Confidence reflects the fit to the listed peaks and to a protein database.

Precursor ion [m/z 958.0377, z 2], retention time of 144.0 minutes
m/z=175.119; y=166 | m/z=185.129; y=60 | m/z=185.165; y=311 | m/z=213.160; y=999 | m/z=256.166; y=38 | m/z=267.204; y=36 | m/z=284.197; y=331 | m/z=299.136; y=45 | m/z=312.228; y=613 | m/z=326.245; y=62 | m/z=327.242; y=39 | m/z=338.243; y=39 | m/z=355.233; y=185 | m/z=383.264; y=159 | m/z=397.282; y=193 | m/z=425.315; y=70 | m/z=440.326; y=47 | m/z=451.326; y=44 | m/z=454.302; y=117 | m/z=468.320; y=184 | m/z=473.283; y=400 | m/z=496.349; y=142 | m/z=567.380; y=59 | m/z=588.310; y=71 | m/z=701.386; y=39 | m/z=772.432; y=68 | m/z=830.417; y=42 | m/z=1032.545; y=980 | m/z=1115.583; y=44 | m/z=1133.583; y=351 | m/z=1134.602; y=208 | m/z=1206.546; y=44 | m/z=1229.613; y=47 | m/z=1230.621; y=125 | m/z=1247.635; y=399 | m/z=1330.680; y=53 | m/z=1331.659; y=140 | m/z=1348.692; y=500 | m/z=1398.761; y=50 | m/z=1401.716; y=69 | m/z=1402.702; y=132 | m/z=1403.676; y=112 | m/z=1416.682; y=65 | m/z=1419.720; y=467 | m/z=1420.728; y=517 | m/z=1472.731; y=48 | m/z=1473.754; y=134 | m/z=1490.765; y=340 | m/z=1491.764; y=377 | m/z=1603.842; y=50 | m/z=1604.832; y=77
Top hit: VLVLAATNTPYALDQAVR - almost certain, 99%
Modified residues: none
Calculated monoisotopic mass: 1914.0575 Da
Mass error: +1.8 ppm
Matched intensity: 81%
Bonds covered: 11 of 17
Precursor neutral mass: 1914.061 Da
Interpreted peaks:
| m/z | ion |
|---|---|
| 175.119 | y1 |
| 473.283 | y4 |
| 588.310 | y5 |
| 772.432 | y7 |
| 1032.545 | y9 |
| 1247.635 | y11 |
| 1348.692 | y12 |
| 1419.720 | y13 |
| 1490.765 | y14 |
| 1603.842 | y15 |
| 213.160 | b2 |
| 312.228 | b3 |
| 425.315 | b4 |
| 496.349 | b5 |
| 567.380 | b6 |
| 1115.583 | y10-H2O |
| 1230.621 | y11-NH3 |
| 1330.680 | y12-H2O |
| 1331.659 | y12-NH3 |
| 1401.716 | y13-H2O |
| 1402.702 | y13-NH3 |
| 185.165 | a2 |
| 185.129 | int(LA) |
| 256.166 | int(LAA) |
| 284.197 | int(VLA) |
| 326.245 | int(LVL) |
| 355.233 | int(VLAA) |
| 397.282 | int(LVLA) |
| 1420.728 | y13 iso1 |
| 1491.764 | y14 iso1 |
| 1604.832 | y15 iso1 |

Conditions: The protease here was trypsin. Tandem mass spectra were obtained on Q Exactive.